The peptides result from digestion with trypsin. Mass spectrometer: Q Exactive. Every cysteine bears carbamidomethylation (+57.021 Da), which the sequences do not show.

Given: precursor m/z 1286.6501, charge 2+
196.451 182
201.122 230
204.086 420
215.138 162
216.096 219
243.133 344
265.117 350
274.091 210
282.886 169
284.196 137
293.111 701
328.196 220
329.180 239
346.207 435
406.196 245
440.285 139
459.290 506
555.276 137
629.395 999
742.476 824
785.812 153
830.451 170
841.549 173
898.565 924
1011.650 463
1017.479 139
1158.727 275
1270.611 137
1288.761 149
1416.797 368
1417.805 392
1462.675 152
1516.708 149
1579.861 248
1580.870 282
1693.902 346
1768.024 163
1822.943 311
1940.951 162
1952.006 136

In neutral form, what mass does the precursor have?
First m/z − 1.00728, then × 2: 2571.286 Da.

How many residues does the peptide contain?
A total of 22 residues.

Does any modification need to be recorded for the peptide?
No, there is none to report.

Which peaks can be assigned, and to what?
mz,ion
201.12,y2-NH3
215.14,internal-EL-CO
216.10,internal-SQ
243.13,internal-EL
265.12,a2
284.20,internal-IGL
293.11,b2
328.20,y3-H2O
329.18,y3-NH3
346.21,y3
406.20,b3
459.29,y4
629.40,y6
742.48,y7
841.55,y8
898.57,y9
1011.65,y10
1158.73,y11
1416.80,y13
1417.81,y13 13C
1579.86,y14
1580.87,y14 13C
1693.90,y15
1822.94,y16

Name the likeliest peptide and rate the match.
YELESQENYEEFLGVIGLLQAK (secure)

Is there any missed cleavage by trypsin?
It has none.